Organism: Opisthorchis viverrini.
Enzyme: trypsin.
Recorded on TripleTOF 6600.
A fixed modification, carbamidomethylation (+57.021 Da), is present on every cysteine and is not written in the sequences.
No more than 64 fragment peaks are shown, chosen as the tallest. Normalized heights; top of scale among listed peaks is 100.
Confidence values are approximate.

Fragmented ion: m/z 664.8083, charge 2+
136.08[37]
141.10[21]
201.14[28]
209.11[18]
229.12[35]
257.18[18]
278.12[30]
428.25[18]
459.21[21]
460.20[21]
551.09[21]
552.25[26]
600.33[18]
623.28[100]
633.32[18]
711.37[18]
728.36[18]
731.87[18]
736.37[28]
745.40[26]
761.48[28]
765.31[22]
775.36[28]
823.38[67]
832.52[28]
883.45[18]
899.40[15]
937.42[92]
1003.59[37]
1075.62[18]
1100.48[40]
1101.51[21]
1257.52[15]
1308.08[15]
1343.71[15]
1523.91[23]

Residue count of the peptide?
The peptide has 11 residues.

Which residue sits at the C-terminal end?
Arginine, symbol R.

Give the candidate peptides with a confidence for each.
#1 DIYNSIAFDDR - 99%

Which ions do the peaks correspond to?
{"Imm-Y": 136.08, "b2": 229.12, "y8-H2O(2+)": 460.20, "y4": 552.25, "y5": 623.28, "y6": 736.37, "y7": 823.38, "y8": 937.42, "y9": 1100.48}

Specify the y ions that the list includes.
y4, y5, y6, y7, y8 and y9.